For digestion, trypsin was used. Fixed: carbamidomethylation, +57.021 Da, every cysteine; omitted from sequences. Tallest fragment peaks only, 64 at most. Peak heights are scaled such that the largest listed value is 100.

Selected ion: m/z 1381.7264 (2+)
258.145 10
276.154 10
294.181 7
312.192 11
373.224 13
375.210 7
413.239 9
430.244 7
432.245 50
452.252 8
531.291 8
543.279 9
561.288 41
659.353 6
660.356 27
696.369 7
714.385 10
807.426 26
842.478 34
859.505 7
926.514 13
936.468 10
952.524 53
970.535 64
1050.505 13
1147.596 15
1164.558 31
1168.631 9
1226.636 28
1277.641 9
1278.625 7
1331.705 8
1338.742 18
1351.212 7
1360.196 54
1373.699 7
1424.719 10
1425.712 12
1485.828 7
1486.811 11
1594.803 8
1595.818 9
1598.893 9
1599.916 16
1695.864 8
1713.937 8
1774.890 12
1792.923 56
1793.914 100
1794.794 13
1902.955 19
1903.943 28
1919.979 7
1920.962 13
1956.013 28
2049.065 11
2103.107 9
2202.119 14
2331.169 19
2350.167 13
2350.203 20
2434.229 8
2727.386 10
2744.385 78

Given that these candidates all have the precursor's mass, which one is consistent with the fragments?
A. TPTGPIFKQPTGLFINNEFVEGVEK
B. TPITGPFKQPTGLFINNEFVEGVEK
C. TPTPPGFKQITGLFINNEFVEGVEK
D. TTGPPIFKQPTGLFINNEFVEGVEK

Selected: B, TPITGPFKQPTGLFINNEFVEGVEK. Totals of matched b and y ions: 26 for A, 28 for B, 20 for C and 26 for D.

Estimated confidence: 99%
Peak assignments:
* 258.145 = y2-H2O
* 276.154 = y2
* 294.181 = b3-H2O
* 312.192 = b3
* 373.224 = internal-PFK
* 413.239 = b4
* 430.244 = internal-GPFK
* 432.245 = y4
* 452.252 = b5-H2O
* 543.279 = y5-H2O
* 561.288 = y5
* 660.356 = y6
* 696.369 = b7-H2O
* 714.385 = b7
* 807.426 = y7
* 842.478 = b8
* 936.468 = y8
* 952.524 = b9-H2O
* 970.535 = b9
* 1050.505 = y9
* 1164.558 = y10
* 1168.631 = b11
* 1277.641 = y11
* 1338.742 = b13
* 1424.719 = y12
* 1425.712 = y12 13C
* 1485.828 = b14
* 1594.803 = y14
* 1595.818 = y14 13C
* 1598.893 = b15
* 1695.864 = y15
* 1774.890 = y16-H2O
* 1792.923 = y16
* 1793.914 = y16 13C
* 1902.955 = y17-H2O
* 1903.943 = y17-NH3
* 1920.962 = y17
* 1956.013 = b18
* 2049.065 = y18
* 2103.107 = b19
* 2331.169 = b21
* 2350.203 = y21
* 2434.229 = y22-NH3